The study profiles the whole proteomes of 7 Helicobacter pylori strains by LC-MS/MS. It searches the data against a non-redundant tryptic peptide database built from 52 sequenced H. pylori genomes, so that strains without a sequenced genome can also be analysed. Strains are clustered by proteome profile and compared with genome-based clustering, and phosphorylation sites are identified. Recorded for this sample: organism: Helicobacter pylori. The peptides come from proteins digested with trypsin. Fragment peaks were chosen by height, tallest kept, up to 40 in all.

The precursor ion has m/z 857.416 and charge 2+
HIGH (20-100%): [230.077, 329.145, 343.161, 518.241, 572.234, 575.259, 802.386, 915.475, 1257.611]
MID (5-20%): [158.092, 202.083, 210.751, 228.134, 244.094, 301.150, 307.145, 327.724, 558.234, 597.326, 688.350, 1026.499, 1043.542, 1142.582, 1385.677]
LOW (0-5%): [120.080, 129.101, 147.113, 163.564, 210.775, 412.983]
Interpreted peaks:
  129.101 y1-H2O+
  147.113 y1+
  202.083 a2+
  228.134 int. VQ
  230.077 b2+
  244.094 int. QD
  301.150 a3+
  307.145 y2+
  329.145 b3+
  343.161 int. DVQ
  518.241 y4+
  558.234 y5-NH3+
  572.234 b5+
  575.259 y5+
  688.350 y6+
  802.386 y7+
  915.475 y8+
  1026.499 b9+
  1043.542 y9+
  1142.582 y10+
  1257.611 y11+
  1385.677 y12+
Peptide call: [Carbamidomethyl]-GDVQDVQLNIGPNC[Carbamidomethyl]K
Chance of being right: 65%
Other possibilities: GD[Carbamidomethyl]VQDVQLNIGPNC[Carbamidomethyl]K - 5%; something else - 30%
Precursor neutral mass: 1712.817 Da